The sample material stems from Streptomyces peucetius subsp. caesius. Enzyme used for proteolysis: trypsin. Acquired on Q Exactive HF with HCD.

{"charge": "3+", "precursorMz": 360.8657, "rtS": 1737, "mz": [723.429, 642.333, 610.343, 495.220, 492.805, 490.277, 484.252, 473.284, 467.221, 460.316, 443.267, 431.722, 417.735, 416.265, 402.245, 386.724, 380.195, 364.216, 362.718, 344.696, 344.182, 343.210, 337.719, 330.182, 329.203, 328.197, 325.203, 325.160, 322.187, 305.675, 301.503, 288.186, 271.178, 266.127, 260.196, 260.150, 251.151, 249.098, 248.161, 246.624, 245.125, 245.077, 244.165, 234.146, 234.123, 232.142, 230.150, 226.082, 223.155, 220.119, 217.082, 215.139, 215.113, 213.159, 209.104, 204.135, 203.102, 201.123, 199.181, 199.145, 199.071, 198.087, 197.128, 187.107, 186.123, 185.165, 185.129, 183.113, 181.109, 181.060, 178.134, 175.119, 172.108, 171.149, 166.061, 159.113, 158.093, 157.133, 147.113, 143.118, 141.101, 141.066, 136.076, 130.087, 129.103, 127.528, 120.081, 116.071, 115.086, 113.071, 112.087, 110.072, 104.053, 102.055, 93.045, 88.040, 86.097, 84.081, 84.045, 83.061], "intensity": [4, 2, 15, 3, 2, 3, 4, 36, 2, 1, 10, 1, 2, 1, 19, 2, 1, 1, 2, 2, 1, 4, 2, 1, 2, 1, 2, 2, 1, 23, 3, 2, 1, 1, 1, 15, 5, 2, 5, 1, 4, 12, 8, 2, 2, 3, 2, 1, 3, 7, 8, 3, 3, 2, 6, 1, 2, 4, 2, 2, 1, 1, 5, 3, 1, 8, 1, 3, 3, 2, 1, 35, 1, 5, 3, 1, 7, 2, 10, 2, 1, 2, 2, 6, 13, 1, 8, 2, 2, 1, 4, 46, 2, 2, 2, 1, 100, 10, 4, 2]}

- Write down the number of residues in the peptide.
  Length: 10 residues.

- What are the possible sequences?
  {"IDELHAGLGR": "99%"}

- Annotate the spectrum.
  {"86.10": "immonium L/I", "110.07": "immonium H", "473.28": "y5", "175.12": "y1", "305.68": "y6^2+", "402.25": "y4", "610.34": "y6", "245.08": "DE internal", "217.08": "DE-CO internal", "158.09": "y1-NH3", "209.10": "HA internal", "251.15": "LH internal", "112.09": "immonium R-NH3", "484.25": "y9^2+", "84.05": "immonium E-H2O", "723.43": "y7", "201.12": "a2", "495.22": "DELH internal", "181.11": "HA-CO internal", "215.11": "y2-NH3", "223.16": "LH-CO internal", "232.14": "y2", "102.06": "immonium E", "417.74": "y8-H2O^2+", "380.20": "ELH internal", "322.19": "LHA internal", "266.13": "HAG internal", "328.20": "y3-NH3", "88.04": "immonium D"}

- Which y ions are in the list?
  y1, y2, y4, y5, y6, y7 and y9.

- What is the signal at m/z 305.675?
  The peak at m/z 305.675 is assigned to y6^2+, which represents the last 6 residues (HAGLGR), charge 2+.

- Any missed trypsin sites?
  There are none.